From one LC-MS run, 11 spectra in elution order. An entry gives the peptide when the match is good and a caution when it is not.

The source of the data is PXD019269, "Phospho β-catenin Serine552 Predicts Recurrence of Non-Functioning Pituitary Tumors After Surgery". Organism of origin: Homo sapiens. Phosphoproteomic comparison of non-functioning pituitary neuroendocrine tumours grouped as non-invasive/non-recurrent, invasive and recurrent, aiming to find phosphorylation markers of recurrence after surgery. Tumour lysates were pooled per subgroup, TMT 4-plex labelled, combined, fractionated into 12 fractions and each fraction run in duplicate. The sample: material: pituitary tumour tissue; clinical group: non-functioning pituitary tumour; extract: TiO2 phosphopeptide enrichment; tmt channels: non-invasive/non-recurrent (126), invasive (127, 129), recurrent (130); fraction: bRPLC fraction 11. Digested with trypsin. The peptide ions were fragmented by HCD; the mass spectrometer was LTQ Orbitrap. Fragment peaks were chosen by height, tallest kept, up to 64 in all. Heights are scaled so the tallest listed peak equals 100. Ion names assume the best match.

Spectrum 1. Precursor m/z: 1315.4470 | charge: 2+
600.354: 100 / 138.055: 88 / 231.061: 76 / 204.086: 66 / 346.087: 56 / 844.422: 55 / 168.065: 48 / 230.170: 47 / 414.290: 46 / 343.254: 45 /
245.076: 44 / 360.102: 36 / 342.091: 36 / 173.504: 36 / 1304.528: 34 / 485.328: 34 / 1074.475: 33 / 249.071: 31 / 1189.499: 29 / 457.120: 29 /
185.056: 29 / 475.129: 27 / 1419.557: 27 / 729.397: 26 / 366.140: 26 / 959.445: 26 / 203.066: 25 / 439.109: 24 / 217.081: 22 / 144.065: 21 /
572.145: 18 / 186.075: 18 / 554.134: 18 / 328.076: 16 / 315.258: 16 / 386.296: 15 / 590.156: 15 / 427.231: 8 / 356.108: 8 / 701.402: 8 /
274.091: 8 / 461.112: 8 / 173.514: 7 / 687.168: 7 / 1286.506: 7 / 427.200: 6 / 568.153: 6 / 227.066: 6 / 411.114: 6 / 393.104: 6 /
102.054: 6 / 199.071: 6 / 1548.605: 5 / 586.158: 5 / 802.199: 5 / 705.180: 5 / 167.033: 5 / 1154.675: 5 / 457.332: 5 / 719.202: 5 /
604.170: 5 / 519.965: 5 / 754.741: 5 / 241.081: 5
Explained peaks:
m/z 249.07: y(2) +DD
m/z 343.25: b(1) +[TMT6plex]-L
m/z 414.29: b(2) +A
m/z 485.33: b(3) +A
m/z 600.35: b(4) +D
m/z 729.40: b(5) +E
m/z 844.42: b(6) +D
m/z 959.45: b(7) +D
m/z 1074.48: b(8) +D
m/z 1189.50: b(9) +D
m/z 1304.53: b(10) +D
m/z 1419.56: b(11) +D
m/z 1548.61: b(12) +E
m/z 231.06: y(2)-H2O
m/z 346.09: y(3)-H2O
m/z 461.11: y(4)-H2O
m/z 590.16: y(5)-H2O
m/z 705.18: y(6)-H2O
m/z 315.26: a(1)
m/z 386.30: a(2)
m/z 457.33: a(3)
m/z 701.40: a(5)
m/z 217.08: internal DE-CO
m/z 227.07: internal DE-H2O
m/z 245.08: internal DE
m/z 342.09: internal DED-H2O
m/z 360.10: internal DED
m/z 475.13: internal DEDD
m/z 102.05: imm(E)
m/z 230.17: whole tag
Plausible peptides:
* [TMT6plex]-LAADEDDDDDDEEDDDEDDDD	99%
Residues whose order the peaks leave open: E13-D19

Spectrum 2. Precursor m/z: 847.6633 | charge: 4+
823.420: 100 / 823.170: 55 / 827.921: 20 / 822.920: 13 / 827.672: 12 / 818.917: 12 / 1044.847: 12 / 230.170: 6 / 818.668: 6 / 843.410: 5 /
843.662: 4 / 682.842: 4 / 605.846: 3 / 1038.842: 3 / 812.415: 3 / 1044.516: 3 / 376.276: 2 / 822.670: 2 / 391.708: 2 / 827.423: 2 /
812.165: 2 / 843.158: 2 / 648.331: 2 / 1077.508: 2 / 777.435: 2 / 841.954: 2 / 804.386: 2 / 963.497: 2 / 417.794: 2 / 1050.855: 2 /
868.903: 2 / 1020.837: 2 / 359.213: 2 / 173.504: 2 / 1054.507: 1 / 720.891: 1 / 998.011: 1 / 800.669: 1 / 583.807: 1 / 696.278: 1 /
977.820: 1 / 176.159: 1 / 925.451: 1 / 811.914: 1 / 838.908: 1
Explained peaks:
m/z 376.28: y(1) +K[TMT6plex]
m/z 417.79: y(3)++ +TK[TMT6plex]
m/z 605.85: y(6)++ +SC[Carbamidomethyl]E
m/z 720.89: y(8)++ +TE
m/z 777.44: y(9)++ +L
m/z 841.95: y(10)++ +E
m/z 359.21: b(1) +[TMT6plex]-E
m/z 804.39: b(10)-H3PO4++
m/z 868.90: b(11)-H3PO4++
m/z 925.45: b(12)-H3PO4++
m/z 823.17: precursor-H3PO4++++
m/z 843.16: precursor-H2O++++
m/z 843.41: precursor-NH3++++
m/z 230.17: whole tag
m/z 823.42: precursor-H3PO4++++ isotope
m/z 843.66: precursor-NH3++++ isotope
Plausible peptides:
* [TMT6plex]-ETTC[Carbamidomethyl]S[Phospho]K[TMT6plex]ESN[Deamidated]EELTESC[Carbamidomethyl]ETK[TMT6plex]K[TMT6plex]	75%

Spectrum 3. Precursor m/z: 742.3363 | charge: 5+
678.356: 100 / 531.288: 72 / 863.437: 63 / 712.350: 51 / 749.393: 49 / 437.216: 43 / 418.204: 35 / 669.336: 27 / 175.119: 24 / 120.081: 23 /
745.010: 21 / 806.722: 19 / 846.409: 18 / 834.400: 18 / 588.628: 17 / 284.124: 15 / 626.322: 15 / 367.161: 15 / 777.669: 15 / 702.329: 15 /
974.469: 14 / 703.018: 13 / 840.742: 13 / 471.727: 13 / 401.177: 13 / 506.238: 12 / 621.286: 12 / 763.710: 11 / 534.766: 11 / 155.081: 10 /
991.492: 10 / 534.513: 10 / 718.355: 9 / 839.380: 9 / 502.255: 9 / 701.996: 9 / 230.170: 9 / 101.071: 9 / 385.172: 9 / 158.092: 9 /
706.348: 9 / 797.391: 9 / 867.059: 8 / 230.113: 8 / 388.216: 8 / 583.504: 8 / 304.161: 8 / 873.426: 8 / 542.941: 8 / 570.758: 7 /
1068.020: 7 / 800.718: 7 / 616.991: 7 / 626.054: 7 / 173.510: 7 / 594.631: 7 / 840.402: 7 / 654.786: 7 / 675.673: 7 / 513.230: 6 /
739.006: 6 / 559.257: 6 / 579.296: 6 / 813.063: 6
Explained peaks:
m/z 175.12: y(1) +R
m/z 304.16: y(2) +E
m/z 418.20: y(3) +N
m/z 531.29: y(4) +L
m/z 678.36: y(5) +F
m/z 749.39: y(6) +A
m/z 863.44: y(7) +N
m/z 991.49: y(8) +Q
m/z 873.43: b(6)
m/z 437.22: b(6)++
m/z 158.09: y(1)-NH3
m/z 401.18: y(3)-NH3
m/z 846.41: y(7)-NH3
m/z 974.47: y(8)-NH3
m/z 471.73: b(7)-H3PO4++
m/z 155.08: internal PG
m/z 284.12: internal EPG
m/z 101.07: imm(Q)
m/z 120.08: imm(F)
m/z 230.17: whole tag
Plausible peptides:
* [TMT6plex]-GERGEDS[Phospho]SEEK[TMT6plex]HLEEPGET[Phospho]QNAFLNER picked at isotope +2	50%
* [TMT6plex]-GERGEDS[Phospho]S[Phospho]EEK[TMT6plex]HLEEPGETQNAFLNER picked at isotope +2	40%
Too few site-determining ions to place the modification firmly.

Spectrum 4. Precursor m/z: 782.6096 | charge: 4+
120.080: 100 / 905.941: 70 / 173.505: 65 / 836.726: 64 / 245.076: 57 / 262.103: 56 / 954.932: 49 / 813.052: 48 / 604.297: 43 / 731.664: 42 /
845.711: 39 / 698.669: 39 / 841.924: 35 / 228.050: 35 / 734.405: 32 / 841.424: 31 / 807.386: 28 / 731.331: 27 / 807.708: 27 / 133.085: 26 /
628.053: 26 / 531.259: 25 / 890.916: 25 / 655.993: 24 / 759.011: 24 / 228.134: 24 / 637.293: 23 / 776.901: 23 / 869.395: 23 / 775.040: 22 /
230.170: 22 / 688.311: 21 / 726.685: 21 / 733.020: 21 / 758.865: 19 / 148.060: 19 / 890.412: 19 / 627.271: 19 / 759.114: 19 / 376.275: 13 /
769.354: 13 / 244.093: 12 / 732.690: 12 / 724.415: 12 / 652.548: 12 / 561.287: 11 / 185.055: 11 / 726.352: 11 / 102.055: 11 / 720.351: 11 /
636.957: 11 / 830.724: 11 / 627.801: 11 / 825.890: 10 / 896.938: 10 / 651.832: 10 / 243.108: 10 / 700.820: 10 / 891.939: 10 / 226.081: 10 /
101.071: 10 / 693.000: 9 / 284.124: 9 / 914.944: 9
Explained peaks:
m/z 148.06: y(1) +E
m/z 262.10: y(2) +N
m/z 531.26: b(3) +[TMT6plex]-GED
m/z 700.82: b(8)++
m/z 769.35: b(9)++ +H
m/z 825.89: b(10)++ +L
m/z 890.41: b(11)++ +E
m/z 954.93: b(12)++ +E
m/z 636.96: b(12)+++
m/z 688.31: b(14)+++ +PG
m/z 731.33: b(15)+++ +E
m/z 845.71: b(18)+++ +TQN
m/z 869.40: b(19)+++ +A
m/z 244.09: y(2)-H2O
m/z 245.08: y(2)-NH3
m/z 651.83: b(8)-H3PO4++
m/z 776.90: b(10)-H3PO4++
m/z 841.42: b(11)-H3PO4++
m/z 905.94: b(12)-H3PO4++
m/z 228.13: internal LN
m/z 243.11: internal QN
m/z 284.12: internal EPG
m/z 627.27: internal PGETQN
m/z 101.07: imm(Q)
m/z 102.06: imm(E)
m/z 120.08: imm(F)
m/z 230.17: whole tag
m/z 637.29: b(12)+++ isotope
m/z 731.66: b(15)+++ isotope
m/z 841.92: b(11)-H3PO4++ isotope
m/z 890.92: b(11)++ isotope
Plausible peptides:
* [TMT6plex]-GEDS[Phospho]SEEK[TMT6plex]HLEEPGETQNAFLNE	65%
* [TMT6plex]-GEDSS[Phospho]EEK[TMT6plex]HLEEPGETQNAFLNE	35%
Too few site-determining ions to place the modification firmly.

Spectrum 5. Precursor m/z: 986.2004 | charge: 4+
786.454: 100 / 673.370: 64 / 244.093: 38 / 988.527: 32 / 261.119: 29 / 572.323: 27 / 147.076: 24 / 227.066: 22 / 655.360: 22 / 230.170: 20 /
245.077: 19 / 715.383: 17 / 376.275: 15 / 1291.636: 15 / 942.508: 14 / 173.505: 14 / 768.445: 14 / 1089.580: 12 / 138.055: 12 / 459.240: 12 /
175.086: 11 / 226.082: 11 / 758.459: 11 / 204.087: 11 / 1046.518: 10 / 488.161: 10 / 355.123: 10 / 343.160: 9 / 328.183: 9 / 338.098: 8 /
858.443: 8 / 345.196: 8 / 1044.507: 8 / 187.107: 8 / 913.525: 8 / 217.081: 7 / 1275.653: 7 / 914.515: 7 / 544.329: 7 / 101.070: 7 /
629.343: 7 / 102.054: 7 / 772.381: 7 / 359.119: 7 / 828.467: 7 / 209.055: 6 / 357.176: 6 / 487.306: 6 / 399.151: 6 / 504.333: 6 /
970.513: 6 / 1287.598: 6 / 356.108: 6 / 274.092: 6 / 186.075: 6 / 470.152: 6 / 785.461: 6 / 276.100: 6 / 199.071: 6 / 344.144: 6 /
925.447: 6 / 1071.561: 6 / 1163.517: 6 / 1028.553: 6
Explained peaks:
m/z 147.08: y(1) +Q
m/z 261.12: y(2) +N
m/z 345.20: b(1) +[TMT6plex]-D
m/z 459.24: b(2) +N
m/z 572.32: b(3) +L
m/z 673.37: b(4) +T
m/z 786.45: b(5) +L
m/z 988.53: b(6) +W[Oxidation]
m/z 1089.58: b(7) +T
m/z 1291.64: b(9) +SD
m/z 244.09: y(2)-NH3
m/z 488.16: y(4)-NH3
m/z 655.36: b(4)-H2O
m/z 768.45: b(5)-H2O
m/z 970.51: b(6)-H2O
m/z 1071.56: b(7)-H2O
m/z 544.33: a(3)
m/z 758.46: a(5)
m/z 217.08: internal ED-CO
m/z 227.07: internal ED-H2O
m/z 245.08: internal ED
m/z 276.10: internal M[Oxidation]Q
m/z 343.16: internal QDV
m/z 344.14: internal DVE
m/z 357.18: internal LQD
m/z 359.12: internal DEN
m/z 487.31: internal K[TMT6plex]E
m/z 101.07: imm(Q)
m/z 102.05: imm(E)
m/z 230.17: whole tag
Plausible peptides:
* [TMT6plex]-DNLTLW[Oxidation]TSDM[Oxidation]QGDGEEQNK[TMT6plex]EALQDVEDENQ	40%

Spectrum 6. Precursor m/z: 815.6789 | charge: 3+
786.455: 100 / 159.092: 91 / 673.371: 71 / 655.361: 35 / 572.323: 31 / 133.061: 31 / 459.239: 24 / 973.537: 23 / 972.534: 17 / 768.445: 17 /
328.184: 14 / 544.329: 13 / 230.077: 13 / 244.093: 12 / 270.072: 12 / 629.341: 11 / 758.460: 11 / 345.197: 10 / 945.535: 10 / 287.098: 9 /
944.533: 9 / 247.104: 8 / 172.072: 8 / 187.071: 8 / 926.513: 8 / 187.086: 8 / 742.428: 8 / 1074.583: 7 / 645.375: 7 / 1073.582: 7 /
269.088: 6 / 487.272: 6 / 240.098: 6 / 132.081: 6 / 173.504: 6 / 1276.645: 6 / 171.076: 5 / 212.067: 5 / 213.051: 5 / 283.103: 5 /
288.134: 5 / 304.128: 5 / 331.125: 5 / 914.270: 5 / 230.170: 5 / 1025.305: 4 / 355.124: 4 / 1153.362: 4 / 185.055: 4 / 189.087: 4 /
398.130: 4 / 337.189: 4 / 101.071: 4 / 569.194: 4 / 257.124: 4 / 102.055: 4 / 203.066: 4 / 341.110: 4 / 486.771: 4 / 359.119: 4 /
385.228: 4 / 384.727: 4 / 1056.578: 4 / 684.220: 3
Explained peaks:
m/z 133.06: y(1) +N
m/z 247.10: y(2) +N
m/z 304.13: y(3) +G
m/z 684.22: y(7)
m/z 914.27: y(9) +DD
m/z 345.20: b(1) +[TMT6plex]-D
m/z 459.24: b(2) +N
m/z 572.32: b(3) +L
m/z 673.37: b(4) +T
m/z 786.46: b(5) +L
m/z 972.53: b(6) +W
m/z 1073.58: b(7) +T
m/z 230.08: y(2)-NH3
m/z 287.10: y(3)-NH3
m/z 1025.31: y(10)-NH3
m/z 1153.36: y(11)-NH3
m/z 655.36: b(4)-H2O
m/z 768.45: b(5)-H2O
m/z 544.33: a(3)
m/z 645.38: a(4)
m/z 758.46: a(5)
m/z 944.53: a(6)
m/z 171.08: internal TS-H2O
m/z 172.07: internal GN
m/z 185.06: internal SD-H2O
m/z 187.07: internal GE
m/z 189.09: internal TS
m/z 203.07: internal SD
m/z 244.09: internal DQ
m/z 257.12: internal QQ
m/z 288.13: internal WT
m/z 331.13: internal SDQ
m/z 359.12: internal QDD
m/z 101.07: imm(Q)
m/z 102.06: imm(E)
m/z 159.09: imm(W)
m/z 230.17: whole tag
m/z 945.54: a(6) isotope
m/z 1074.58: b(7) isotope
Plausible peptides:
* [TMT6plex]-DNLTLWTSDQQDDDGGEGNN plus a sodium ion in place of a proton (+21.982 Da), site not determined	90%

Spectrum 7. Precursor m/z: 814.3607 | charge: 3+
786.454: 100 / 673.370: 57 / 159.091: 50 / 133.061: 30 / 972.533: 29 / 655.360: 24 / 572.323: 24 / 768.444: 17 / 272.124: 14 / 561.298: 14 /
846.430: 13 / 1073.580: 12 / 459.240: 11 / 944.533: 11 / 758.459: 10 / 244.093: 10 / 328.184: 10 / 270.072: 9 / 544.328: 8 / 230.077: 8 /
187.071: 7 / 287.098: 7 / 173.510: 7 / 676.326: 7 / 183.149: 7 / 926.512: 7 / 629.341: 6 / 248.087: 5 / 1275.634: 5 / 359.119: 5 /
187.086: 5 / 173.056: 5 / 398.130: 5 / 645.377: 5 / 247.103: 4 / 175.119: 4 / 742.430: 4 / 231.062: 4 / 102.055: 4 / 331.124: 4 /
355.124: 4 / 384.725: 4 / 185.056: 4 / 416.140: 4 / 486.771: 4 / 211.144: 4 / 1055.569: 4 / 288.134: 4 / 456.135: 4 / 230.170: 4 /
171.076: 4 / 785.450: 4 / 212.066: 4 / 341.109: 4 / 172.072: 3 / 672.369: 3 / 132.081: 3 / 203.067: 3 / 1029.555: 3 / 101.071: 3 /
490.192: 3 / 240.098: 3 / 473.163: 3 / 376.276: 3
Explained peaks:
m/z 459.24: b(2) +[TMT6plex]-DN
m/z 572.32: b(3) +L
m/z 673.37: b(4) +T
m/z 786.45: b(5) +L
m/z 972.53: b(6) +W
m/z 1073.58: b(7) +T
m/z 1275.63: b(9) +SD
m/z 655.36: b(4)-H2O
m/z 768.44: b(5)-H2O
m/z 1055.57: b(7)-H2O
m/z 544.33: a(3)
m/z 645.38: a(4)
m/z 758.46: a(5)
m/z 944.53: a(6)
m/z 185.06: internal SD-H2O
m/z 187.07: internal GE
m/z 203.07: internal SD
m/z 272.12: internal AAE
m/z 288.13: internal WT
m/z 331.12: internal DSAG
m/z 490.19: internal WTSD
m/z 102.06: imm(E)
m/z 159.09: imm(W)
m/z 230.17: whole tag
Plausible peptides:
* [TMT6plex]-DNLTLWTSDSAGEEC[Carbamidomethyl]DAAEGA	90%
Residues whose order the peaks leave open: D1-N2, S8-D9, S10-A21

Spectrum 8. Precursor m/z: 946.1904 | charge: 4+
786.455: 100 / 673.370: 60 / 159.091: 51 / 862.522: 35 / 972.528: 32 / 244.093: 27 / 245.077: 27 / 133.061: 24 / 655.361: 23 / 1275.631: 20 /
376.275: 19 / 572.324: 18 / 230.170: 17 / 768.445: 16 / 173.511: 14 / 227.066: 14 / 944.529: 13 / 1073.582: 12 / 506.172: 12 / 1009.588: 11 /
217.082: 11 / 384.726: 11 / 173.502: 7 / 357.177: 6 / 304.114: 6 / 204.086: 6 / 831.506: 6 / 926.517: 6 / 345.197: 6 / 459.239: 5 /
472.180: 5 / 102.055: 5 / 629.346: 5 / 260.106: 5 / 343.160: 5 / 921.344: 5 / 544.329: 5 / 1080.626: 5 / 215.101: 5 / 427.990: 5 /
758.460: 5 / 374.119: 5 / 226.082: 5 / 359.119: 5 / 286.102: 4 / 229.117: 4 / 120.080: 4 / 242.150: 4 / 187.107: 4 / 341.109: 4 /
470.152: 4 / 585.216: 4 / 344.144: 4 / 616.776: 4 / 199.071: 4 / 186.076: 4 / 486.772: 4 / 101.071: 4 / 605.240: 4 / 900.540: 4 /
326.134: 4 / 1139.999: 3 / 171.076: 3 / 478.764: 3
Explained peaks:
m/z 133.06: y(1) +N
m/z 506.17: y(4) +EDE
m/z 605.24: y(5) +V
m/z 345.20: b(1) +[TMT6plex]-D
m/z 459.24: b(2) +N
m/z 572.32: b(3) +L
m/z 673.37: b(4) +T
m/z 786.46: b(5) +L
m/z 972.53: b(6) +W
m/z 1073.58: b(7) +T
m/z 1275.63: b(9) +SD
m/z 244.09: y(2)-H2O
m/z 245.08: y(2)-NH3
m/z 359.12: y(3)-H2O
m/z 655.36: b(4)-H2O
m/z 768.45: b(5)-H2O
m/z 544.33: a(3)
m/z 758.46: a(5)
m/z 187.11: internal DV-CO
m/z 215.10: internal DV
m/z 229.12: internal VE
m/z 242.15: internal LQ
m/z 260.11: internal MQ
m/z 286.10: internal TSD-H2O
m/z 304.11: internal TSD
m/z 326.13: internal DVE-H2O
m/z 343.16: internal QDV
m/z 344.14: internal DVE
m/z 357.18: internal LQD
m/z 374.12: internal EDE
m/z 101.07: imm(Q)
m/z 102.06: imm(E)
m/z 159.09: imm(W)
m/z 230.17: whole tag
Plausible peptides:
* [TMT6plex]-DNLTLWTSDMQGDGEEQNK[TMT6plex]EALQDVEDEN	90%
Residues whose order the peaks leave open: S8-D9, M10-D24, E26-E28

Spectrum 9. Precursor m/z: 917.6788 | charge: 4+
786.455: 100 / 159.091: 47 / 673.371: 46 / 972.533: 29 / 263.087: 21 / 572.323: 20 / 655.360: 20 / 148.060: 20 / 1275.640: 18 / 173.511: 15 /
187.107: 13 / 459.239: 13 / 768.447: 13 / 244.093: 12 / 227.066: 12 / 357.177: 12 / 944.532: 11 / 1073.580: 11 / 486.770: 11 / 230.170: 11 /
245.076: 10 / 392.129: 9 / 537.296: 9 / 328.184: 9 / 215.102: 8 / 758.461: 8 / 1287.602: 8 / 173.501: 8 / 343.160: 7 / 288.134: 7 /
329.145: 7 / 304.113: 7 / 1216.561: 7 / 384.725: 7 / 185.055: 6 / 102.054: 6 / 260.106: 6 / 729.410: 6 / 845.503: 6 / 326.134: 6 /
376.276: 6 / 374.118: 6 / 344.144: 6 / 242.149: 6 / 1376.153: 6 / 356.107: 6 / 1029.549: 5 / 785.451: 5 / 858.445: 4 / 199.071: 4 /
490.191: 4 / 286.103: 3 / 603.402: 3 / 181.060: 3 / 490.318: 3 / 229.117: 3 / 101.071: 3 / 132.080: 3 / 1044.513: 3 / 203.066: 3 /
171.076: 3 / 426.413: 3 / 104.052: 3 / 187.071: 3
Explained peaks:
m/z 148.06: y(1) +E
m/z 263.09: y(2) +D
m/z 392.13: y(3) +E
m/z 459.24: b(2) +[TMT6plex]-DN
m/z 572.32: b(3) +L
m/z 673.37: b(4) +T
m/z 786.46: b(5) +L
m/z 972.53: b(6) +W
m/z 1073.58: b(7) +T
m/z 1275.64: b(9) +SD
m/z 245.08: y(2)-H2O
m/z 374.12: y(3)-H2O
m/z 655.36: b(4)-H2O
m/z 768.45: b(5)-H2O
m/z 758.46: a(5)
m/z 185.06: internal SD-H2O
m/z 187.07: internal GE
m/z 187.11: internal DV-CO
m/z 203.07: internal SD
m/z 215.10: internal DV
m/z 229.12: internal VE
m/z 242.15: internal LQ
m/z 244.09: internal QD
m/z 260.11: internal MQ
m/z 286.10: internal TSD-H2O
m/z 288.13: internal WT
m/z 304.11: internal TSD
m/z 326.13: internal DVE-H2O
m/z 343.16: internal QDV
m/z 344.14: internal DVE
m/z 357.18: internal LQD
m/z 490.19: internal WTSD
m/z 729.41: internal EQNK[TMT6plex]
m/z 101.07: imm(Q)
m/z 102.05: imm(E)
m/z 104.05: imm(M)
m/z 159.09: imm(W)
m/z 230.17: whole tag
Plausible peptides:
* [TMT6plex]-DNLTLWTSDMQGDGEEQNK[TMT6plex]EALQDVEDE	90%
Residues whose order the peaks leave open: D1-N2, S8-D9, M10-V25

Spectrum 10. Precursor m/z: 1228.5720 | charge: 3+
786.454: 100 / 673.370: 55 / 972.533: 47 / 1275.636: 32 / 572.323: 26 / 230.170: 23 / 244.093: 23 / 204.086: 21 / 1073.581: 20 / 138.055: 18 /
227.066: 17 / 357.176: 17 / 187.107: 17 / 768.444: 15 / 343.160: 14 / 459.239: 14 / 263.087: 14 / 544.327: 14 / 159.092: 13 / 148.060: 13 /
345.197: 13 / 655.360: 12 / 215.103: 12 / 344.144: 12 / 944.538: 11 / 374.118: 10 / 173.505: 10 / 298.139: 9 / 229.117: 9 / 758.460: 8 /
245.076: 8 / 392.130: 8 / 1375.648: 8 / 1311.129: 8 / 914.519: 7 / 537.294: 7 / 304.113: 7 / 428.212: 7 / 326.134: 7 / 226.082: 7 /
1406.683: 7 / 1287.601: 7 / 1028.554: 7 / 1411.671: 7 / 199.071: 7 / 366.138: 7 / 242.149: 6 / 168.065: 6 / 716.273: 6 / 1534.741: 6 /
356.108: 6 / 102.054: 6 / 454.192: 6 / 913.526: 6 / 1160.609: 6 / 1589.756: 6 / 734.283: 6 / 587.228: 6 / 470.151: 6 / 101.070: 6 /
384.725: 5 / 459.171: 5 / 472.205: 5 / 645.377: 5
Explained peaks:
m/z 148.06: y(1) +E
m/z 263.09: y(2) +D
m/z 392.13: y(3) +E
m/z 734.28: y(6) +QDV
m/z 345.20: b(1) +[TMT6plex]-D
m/z 459.24: b(2) +N
m/z 572.32: b(3) +L
m/z 673.37: b(4) +T
m/z 786.45: b(5) +L
m/z 972.53: b(6) +W
m/z 1073.58: b(7) +T
m/z 1160.61: b(8) +S
m/z 1275.64: b(9) +D
m/z 245.08: y(2)-H2O
m/z 374.12: y(3)-H2O
m/z 716.27: y(6)-H2O
m/z 655.36: b(4)-H2O
m/z 768.44: b(5)-H2O
m/z 1589.76: b(12)-H2O
m/z 544.33: a(3)
m/z 645.38: a(4)
m/z 758.46: a(5)
m/z 944.54: a(6)
m/z 187.11: internal DV-CO
m/z 215.10: internal DV
m/z 229.12: internal VE
m/z 242.15: internal LQ
m/z 244.09: internal QD
m/z 304.11: internal TSD
m/z 326.13: internal DVE-H2O
m/z 343.16: internal QDV
m/z 344.14: internal DVE
m/z 357.18: internal LQD
m/z 428.21: internal ALQD
m/z 459.17: internal DVED
m/z 472.21: internal QDVE
m/z 101.07: imm(Q)
m/z 102.05: imm(E)
m/z 159.09: imm(W)
m/z 230.17: whole tag
Plausible peptides:
* [TMT6plex]-DNLTLWTSDM[Oxidation]QGDGEEQNK[TMT6plex]EALQDVEDE	90%
Residues whose order the peaks leave open: M10-L22, Q23-V25

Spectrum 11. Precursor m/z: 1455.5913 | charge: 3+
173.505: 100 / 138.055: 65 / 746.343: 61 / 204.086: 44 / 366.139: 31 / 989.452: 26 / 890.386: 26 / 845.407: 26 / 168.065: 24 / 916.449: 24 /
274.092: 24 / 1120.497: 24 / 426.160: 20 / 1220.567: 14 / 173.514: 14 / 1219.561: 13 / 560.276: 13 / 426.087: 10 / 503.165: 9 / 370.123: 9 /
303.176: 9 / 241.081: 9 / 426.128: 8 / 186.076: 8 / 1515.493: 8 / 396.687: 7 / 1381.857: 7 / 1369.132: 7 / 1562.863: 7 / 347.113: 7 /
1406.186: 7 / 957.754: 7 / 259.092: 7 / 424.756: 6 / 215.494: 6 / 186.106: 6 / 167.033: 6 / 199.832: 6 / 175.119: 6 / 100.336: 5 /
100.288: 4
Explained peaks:
m/z 175.12: y(1) +R
m/z 303.18: y(3) +GA
m/z 560.28: y(5) +QE
m/z 746.34: y(7) +GE
m/z 845.41: y(8) +V
m/z 916.45: y(9) +A
m/z 890.39: b(6)
m/z 989.45: b(7) +V
m/z 1120.50: b(8) +M
m/z 1219.56: b(9) +V
m/z 426.09: internal S[Phospho]EE
m/z 1220.57: b(9) isotope
Plausible peptides:
* [TMT6plex]-GQNMDDVMVLVDS[Phospho]EEEEEEEEEEEEDAAVGEQEGAR picked at isotope +1	90%
Residues whose order the peaks leave open: G1-D6, L10-A27, G30-E31, Q32-E33, G34-A35